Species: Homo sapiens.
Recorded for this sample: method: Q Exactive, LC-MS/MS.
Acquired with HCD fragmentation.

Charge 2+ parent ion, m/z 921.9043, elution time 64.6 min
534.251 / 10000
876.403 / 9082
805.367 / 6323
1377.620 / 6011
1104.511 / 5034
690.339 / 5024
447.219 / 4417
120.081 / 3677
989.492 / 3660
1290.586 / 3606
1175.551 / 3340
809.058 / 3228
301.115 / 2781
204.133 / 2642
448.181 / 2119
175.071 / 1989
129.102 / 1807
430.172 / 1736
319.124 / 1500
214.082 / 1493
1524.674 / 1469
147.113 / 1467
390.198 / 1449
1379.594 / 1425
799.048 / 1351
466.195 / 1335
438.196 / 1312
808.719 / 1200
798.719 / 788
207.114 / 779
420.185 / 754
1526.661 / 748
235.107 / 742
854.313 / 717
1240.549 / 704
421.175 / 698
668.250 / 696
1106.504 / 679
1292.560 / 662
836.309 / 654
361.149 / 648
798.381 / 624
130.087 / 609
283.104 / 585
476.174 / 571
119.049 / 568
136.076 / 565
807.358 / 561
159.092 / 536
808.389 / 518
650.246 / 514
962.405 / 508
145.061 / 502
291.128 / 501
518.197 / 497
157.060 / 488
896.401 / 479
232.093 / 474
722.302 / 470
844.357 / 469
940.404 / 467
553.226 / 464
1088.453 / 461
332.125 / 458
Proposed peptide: SSGSFSDADLADGVSGGEGK
Probability correct: 99%
Modified residues: none | Chemical formula: C74H115N21O34 | Calculated monoisotopic mass: 1841.7915 Da | Error: +1.4 ppm | Backbone bonds with an ion: 16 of 19 | Protein: CD99 antigen (CD99, P14209) | Protein positions: 86-105 | Neutral mass: 1841.794 Da
Fragment assignments:
120.081 → imm(F)
129.102 → y1-H2O+
130.087 → y1-NH3+
145.061 → internal-SG
147.113 → y1+
157.060 → b2-H2O+
175.071 → b2+
204.133 → y2+
207.114 → internal-SF-CO
214.082 → b3-H2O+
232.093 → b3+
235.107 → internal-SF
291.128 → a4+
301.115 → b4-H2O+
319.124 → b4+
390.198 → y4+
438.196 → a5+
447.219 → y5+
448.181 → b5-H2O+
466.195 → b5+
534.251 → y6+
553.226 → b6+
650.246 → b7-H2O+
668.250 → b7+
690.339 → y8+
805.367 → y9+
836.309 → b9-H2O+
854.313 → b9+
876.403 → y10+
989.492 → y11+
1104.511 → y12+
1175.551 → y13+
1290.586 → y14+
1377.620 → y15+
1524.674 → y16+